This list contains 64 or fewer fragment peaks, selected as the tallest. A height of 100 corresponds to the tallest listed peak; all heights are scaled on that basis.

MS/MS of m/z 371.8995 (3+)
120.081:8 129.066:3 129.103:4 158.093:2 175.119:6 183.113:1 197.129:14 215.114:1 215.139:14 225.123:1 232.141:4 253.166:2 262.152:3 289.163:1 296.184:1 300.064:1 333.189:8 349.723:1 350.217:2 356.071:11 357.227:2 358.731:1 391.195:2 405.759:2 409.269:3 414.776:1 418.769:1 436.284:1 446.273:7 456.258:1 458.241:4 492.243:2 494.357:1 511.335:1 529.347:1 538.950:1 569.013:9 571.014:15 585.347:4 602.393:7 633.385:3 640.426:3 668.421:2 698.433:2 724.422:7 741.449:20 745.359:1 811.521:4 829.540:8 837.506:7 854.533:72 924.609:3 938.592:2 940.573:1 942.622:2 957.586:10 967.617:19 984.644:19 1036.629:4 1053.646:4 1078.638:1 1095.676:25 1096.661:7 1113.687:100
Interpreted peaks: y_1 +R = 175.119, y_2 +G = 232.141, y_3 +T = 333.189, y_4 +L = 446.273, y_7^2 +LRR = 436.284, y_8 +I = 984.644, b_5 = 668.421, y_1-17 = 158.093, y_2-17 = 215.114, y_5-17 = 585.347, y_6-17 = 741.449, y_7-17 = 854.533, y_8-17 = 967.617, b_2-18 = 225.123, a_2 = 215.139, a_5 = 640.426, precursor = 1113.687
Sequence: EILRRLTGR
Estimated probability: 0.99
Modified residues: none
Molecular formula: C47H88N18O13
Calculated monoisotopic mass: 1112.6778 Da
Share of listed intensity explained: 59%
Bonds covered: 6 of 8
Protein match: Protein Bop (RTL10, Q7L3V2)
Location: 141-149
Protein's organism: Homo sapiens
Precursor neutral mass: 1112.677 Da

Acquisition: Species: Homo sapiens. The sample: material: lung tumor tissue; clinical group: non-small cell lung carcinoma; extract: MHC class I immunoprecipitation (W6/32), eluted peptides. Sample preparation did not include digestion with a protease. Tandem mass spectra were obtained on orbitrap.